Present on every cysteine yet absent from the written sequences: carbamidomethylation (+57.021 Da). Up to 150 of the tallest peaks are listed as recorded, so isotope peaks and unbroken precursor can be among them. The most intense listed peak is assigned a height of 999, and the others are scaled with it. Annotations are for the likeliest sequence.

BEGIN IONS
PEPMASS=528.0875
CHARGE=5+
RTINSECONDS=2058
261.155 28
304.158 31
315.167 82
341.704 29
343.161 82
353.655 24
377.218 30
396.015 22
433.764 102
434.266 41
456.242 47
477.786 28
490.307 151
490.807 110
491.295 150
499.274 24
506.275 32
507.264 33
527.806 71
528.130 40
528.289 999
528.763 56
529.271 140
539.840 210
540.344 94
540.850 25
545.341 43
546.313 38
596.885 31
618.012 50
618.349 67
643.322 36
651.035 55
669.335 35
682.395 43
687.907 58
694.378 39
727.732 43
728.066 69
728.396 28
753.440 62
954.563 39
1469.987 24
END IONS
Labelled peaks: 261.155 -> y2 | 545.341 -> y5 | 682.395 -> y6 | 341.704 -> y6^2 | 753.440 -> y7 | 377.218 -> y7^2 | 433.764 -> y8^2 | 490.307 -> y9^2 | 539.840 -> y10^2 | 618.012 -> y17^3 | 651.035 -> y18^3 | 727.732 -> y20^3 | 343.161 -> b4 | 456.242 -> b5 | 643.322 -> b13^2 | 315.167 -> a4 | 434.266 -> y8^2 isotope | 490.807 -> y9^2 isotope | 540.344 -> y10^2 isotope | 540.850 -> y10^2 2nd isotope | 618.349 -> y17^3 isotope | 728.066 -> y20^3 isotope | 728.396 -> y20^3 2nd isotope
Peptide matches:
#1 AGDVITEVGKEADCIVLIAHGKVNK	99%
Monoisotopic mass: 2635.4003 Da
Precursor error: +0.3 ppm
Bonds covered: 12 of 24
Protein: Cyclic nucleotide-binding domain protein (MXAN_6248, Q1CYZ6)
Precursor neutral mass: 2635.401 Da

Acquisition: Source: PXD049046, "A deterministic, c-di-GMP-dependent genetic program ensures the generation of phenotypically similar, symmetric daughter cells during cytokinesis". The analysed material came from Myxococcus xanthus. The peptides come from proteins digested with trypsin. Instrument: Orbitrap Exploris 480, HCD.